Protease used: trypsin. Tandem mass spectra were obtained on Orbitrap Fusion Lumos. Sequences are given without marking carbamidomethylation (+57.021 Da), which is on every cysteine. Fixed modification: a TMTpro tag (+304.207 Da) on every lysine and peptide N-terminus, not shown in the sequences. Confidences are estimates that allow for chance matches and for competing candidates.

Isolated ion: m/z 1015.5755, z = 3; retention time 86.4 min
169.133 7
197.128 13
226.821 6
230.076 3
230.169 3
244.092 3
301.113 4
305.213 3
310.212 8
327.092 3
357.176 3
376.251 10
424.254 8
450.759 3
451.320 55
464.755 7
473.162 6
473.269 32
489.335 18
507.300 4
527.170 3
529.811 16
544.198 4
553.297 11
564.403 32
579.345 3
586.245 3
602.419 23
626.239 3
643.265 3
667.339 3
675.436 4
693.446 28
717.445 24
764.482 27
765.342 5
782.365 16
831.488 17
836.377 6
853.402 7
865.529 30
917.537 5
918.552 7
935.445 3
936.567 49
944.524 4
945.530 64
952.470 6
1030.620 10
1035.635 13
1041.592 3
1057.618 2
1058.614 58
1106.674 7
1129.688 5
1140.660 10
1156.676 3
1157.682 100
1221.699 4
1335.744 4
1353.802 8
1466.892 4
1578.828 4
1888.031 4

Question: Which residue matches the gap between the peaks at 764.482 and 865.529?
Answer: The difference is 101.047, which corresponds to threonine (T), residue mass 101.048.

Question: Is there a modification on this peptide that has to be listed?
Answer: No modifications to list.

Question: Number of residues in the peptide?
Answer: 23 amino acid residues.

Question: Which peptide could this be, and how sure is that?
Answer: ALLDNNIVPVINENDAVATAEIK (near certain, 99%)

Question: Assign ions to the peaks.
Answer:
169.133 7 int. VP-CO
197.128 13 int. VP
226.821 6 ?
230.076 3 int. DN
230.169 3 ?
244.092 3 int. NE
301.113 4 int. NDA
305.213 3 whole tag
310.212 8 int. IVP
327.092 3 ?
357.176 3 int. INE
376.251 10 b1
424.254 8 int. NIVP
450.759 3 ?
451.320 55 y1
464.755 7 ?
473.162 6 int. NEND
473.269 32 ?
489.335 18 b2
507.300 4 ?
527.170 3 ?
529.811 16 ?
544.198 4 ?
553.297 11 int. PVINE
564.403 32 y2
579.345 3 ?
586.245 3 ?
602.419 23 b3
626.239 3 ?
643.265 3 ?
667.339 3 int. PVINEN
675.436 4 y3-H2O
693.446 28 y3
717.445 24 b4
764.482 27 y4
765.342 5 ?
782.365 16 ?
831.488 17 b5
836.377 6 ?
853.402 7 ?
865.529 30 y5
917.537 5 a6
918.552 7 y6-H2O
935.445 3 ?
936.567 49 y6
944.524 4 y15 2+
945.530 64 b6
952.470 6 ?
1030.620 10 a7
1035.635 13 y7
1041.592 3 b7-NH3
1057.618 2 ?
1058.614 58 b7
1106.674 7 y8
1129.688 5 a8
1140.660 10 b8-NH3
1156.676 3 ?
1157.682 100 b8
1221.699 4 y9
1335.744 4 y10
1353.802 8 b10
1466.892 4 b11
1578.828 4 y12
1888.031 4 y15

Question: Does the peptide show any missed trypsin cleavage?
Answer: Missed cleavages: none.

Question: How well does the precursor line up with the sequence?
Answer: The m/z calculates to 1015.5756, so the error is -0.1 ppm.

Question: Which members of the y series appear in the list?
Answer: y1, y2, y3, y4, y5, y6, y7, y8, y9, y10, y12 and y15.